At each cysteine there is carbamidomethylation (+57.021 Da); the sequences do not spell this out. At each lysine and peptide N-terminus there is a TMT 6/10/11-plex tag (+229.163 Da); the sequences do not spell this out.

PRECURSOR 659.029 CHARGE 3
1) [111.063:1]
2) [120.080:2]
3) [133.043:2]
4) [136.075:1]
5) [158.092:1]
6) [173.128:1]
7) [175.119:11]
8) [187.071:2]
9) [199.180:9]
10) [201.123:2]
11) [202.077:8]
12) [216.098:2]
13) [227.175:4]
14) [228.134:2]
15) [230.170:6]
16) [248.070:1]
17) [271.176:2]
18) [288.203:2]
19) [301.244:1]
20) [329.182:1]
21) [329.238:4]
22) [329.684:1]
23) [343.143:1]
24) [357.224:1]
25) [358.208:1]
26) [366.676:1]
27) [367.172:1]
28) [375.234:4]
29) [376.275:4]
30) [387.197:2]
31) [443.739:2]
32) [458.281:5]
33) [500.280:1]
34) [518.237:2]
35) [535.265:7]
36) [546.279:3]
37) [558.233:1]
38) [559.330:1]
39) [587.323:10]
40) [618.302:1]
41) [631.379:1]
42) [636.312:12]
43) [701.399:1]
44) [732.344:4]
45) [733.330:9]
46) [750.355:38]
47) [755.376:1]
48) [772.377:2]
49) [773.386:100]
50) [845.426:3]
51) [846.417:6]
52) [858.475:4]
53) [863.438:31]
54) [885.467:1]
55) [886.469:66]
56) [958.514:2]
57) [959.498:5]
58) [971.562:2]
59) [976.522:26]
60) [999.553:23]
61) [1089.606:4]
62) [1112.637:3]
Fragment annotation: 175.119 [y1], 288.203 [y2], 375.234 [y3], 535.265 [y4], 636.312 [y5], 750.355 [y6], 863.438 [y7], 976.522 [y8], 1089.606 [y9], 329.238 [b1], 458.281 [b2], 587.323 [b3], 773.386 [b5], 886.469 [b6], 999.553 [b7], 1112.637 [b8], 158.092 [y1-17], 271.176 [y2-17], 357.224 [y3-18], 358.208 [y3-17], 518.237 [y4-17], 618.302 [y5-18], 732.344 [y6-18], 733.330 [y6-17], 366.676 [y6-18^2], 367.172 [y6-17^2], 845.426 [y7-18], 846.417 [y7-17], 958.514 [y8-18], 959.498 [y8-17], 755.376 [b5-18], 301.244 [a1], 559.330 [a3], 858.475 [a6], 971.562 [a7], 173.128 [int SI-28], 187.071 [int AD], 199.180 [int LI-28], 201.123 [int SI], 216.098 [int NT], 227.175 [int LI], 228.134 [int LN], 248.070 [int CS], 329.182 [int LNT], 133.043 [imm(C(cam))], 230.170 [whole tag]
Putative peptide: VEEADLILLNTCSIR
Conf.: 99%
Mods: only the fixed ones
Elemental formula: C82[13C]4H148N21[15N]O28S
Theoretical neutral mass: 1974.0659 Da
Intensity explained: 93%
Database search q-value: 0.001
Protein match: tRNA-2-methylthio-N(6)-dimethylallyladenosine synthase (miaB, A0AAD0Z154)
Position in protein: 59-73
Neutral mass: 1974.065 Da
Order not shown by the fragments: A4-D5

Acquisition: Source organism: Chryseobacterium sp. P567. Sample details: strain: WX1; material: cells; time: 24 h; medium: doxycycline degradation medium. Proteins were digested with trypsin. How were the spectra acquired? On Orbitrap Exploris 480, using HCD.